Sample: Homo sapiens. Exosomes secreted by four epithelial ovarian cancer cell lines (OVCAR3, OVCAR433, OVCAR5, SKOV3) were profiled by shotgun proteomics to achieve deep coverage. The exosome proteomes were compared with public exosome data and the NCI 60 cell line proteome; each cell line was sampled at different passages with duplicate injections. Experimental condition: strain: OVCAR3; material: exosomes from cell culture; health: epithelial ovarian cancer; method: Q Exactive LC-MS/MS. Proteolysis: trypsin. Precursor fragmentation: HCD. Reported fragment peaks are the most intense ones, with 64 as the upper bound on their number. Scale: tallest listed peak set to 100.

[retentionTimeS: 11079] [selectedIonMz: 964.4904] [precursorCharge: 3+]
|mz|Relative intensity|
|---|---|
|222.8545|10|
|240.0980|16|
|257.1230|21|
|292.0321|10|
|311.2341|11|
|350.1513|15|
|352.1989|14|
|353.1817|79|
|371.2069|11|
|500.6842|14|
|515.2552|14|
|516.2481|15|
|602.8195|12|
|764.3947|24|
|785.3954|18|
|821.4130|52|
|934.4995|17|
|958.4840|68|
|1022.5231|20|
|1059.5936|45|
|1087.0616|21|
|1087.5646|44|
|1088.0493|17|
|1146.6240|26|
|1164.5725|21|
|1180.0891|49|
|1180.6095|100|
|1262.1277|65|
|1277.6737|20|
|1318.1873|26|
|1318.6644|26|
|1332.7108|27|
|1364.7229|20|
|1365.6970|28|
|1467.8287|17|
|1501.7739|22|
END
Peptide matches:
* QQLYWELSQLTHSITELGPYTLDR (90%)
Modified residues: none
Elemental formula: C131H199N33O41
Monoisotopic mass: 2890.4501 Da
Precursor error: -0.3 ppm
Intensity explained: 57%
Backbone bonds with an ion: 11 of 23
Protein: Mucin-16 (MUC16, Q8WXI7)
Protein's organism: Homo sapiens
Order not fixed by the main ion series: L3-Y4, L7-T11, T15-E16, P19-R24
Fragment annotation: 240.0980: b2-NH3, 257.1230: b2, 350.1513: int(YW), 352.1989: b3-H2O, 353.1817: b3-NH3, 515.2552: b4-H2O, 516.2481: b4-NH3, 764.3947: y6, 821.4130: y7, 934.4995: y8, 958.4840: prec-H2O+++, 1022.5231: y18++, 1087.0616: y19++, 1087.5646: y19++ isotope, 1164.5725: y10, 1180.0891: y20++, 1277.6737: y11, 1318.1873: y22++, 1364.7229: y12, 1501.7739: y13